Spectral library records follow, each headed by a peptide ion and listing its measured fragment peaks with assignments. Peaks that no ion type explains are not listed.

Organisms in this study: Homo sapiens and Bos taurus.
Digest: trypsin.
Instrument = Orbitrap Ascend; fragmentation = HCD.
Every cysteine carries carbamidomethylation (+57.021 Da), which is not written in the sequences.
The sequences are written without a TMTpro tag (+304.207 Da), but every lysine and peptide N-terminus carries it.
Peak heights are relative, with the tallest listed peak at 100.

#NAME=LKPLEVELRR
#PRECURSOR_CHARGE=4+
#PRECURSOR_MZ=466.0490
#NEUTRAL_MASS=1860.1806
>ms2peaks
175.117 100 <y1+>
222.656 92 <y3++>
305.208 32 <tag ion>
336.709 80 <y5++>
418.293 22 <b1+>
425.797 82 <b2++>
506.304 30 <y8++>
530.868 21 <b4++>
556.314 30 <y4-NH3+>
563.025 37 <b9+++>
595.385 95 <b5++>
644.915 20 <b6++>
Confidence: very high

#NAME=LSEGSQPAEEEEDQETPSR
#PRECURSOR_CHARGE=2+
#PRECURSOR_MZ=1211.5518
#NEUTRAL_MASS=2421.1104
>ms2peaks
175.120 14 <y1+>
342.178 19 <y3-NH3+>
359.210 19 <y3+>
390.300 15 <a1+>
418.295 60 <b1+>
460.249 28 <y4+>
505.322 20 <b2+>
634.367 33 <b3+>
691.393 10 <b4+>
717.341 96 <y6+>
778.423 26 <b5+>
906.472 79 <b6+>
961.403 11 <y8+>
1219.479 28 <y10+>
1348.535 13 <y11+>
1516.627 100 <y13+>
1705.770 42 <b13+>
1788.716 38 <y16+>
Confidence: very high

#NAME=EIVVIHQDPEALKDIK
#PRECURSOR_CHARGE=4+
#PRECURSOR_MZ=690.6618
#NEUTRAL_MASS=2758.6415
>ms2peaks
381.149 10 <int HQD>
434.256 11 <b1+>
451.317 23 <y1+>
498.310 17 <b6++>
547.343 14 <b2+>
562.333 19 <b7++>
619.852 81 <b8++>
634.708 19 <y11+++>
646.408 33 <b3+>
686.154 9 <prec-H2O++++>
686.402 11 <prec-NH3++++>
686.651 23 <prec-NH3++++ 13C>
745.475 45 <b4+>
761.470 100 <y8++>
818.980 35 <y9++>
858.557 49 <b5+>
883.020 24 <y10++>
951.548 17 <y11++>
Confidence: very high